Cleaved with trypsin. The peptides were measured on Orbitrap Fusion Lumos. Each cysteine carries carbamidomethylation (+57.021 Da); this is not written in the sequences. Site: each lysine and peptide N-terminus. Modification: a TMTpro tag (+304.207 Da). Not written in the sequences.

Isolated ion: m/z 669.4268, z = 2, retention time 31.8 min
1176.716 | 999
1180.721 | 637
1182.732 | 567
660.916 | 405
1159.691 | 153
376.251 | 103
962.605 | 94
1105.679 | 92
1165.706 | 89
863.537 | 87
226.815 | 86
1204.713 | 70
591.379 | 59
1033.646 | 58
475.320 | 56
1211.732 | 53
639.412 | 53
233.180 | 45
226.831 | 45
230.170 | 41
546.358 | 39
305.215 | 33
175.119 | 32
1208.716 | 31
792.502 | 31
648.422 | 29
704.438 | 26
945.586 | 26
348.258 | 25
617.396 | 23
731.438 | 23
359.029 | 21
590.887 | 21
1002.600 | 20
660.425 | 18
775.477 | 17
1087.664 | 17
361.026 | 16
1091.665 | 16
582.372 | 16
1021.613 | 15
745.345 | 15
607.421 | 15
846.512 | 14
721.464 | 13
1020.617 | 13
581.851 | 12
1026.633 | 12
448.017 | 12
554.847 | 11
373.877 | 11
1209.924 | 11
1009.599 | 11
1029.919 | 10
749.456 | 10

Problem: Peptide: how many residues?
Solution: 7 residues long.

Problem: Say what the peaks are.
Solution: 175.119 -> y1 | 607.421 -> y2 | 721.464 -> y3 | 792.502 -> y4 | 863.537 -> y5 | 962.605 -> y6 | 376.251 -> b1 | 475.320 -> b2 | 546.358 -> b3 | 617.396 -> b4 | 731.438 -> b5 | 582.372 -> b6^2 | 704.438 -> y3-NH3 | 775.477 -> y4-NH3 | 846.512 -> y5-NH3 | 945.586 -> y6-NH3 | 348.258 -> a1 | 660.425 -> precursor-H2O^2 | 660.916 -> precursor-NH3^2 | 305.215 -> intact tag

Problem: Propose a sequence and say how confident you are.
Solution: AVAANKR
Est. probability: 99%
Lower-ranked matches: none

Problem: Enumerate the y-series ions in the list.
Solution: y1, y2, y3, y4, y5 and y6.

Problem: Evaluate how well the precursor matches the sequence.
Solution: Against the calculated m/z of 669.4291, the error is -3.4 ppm.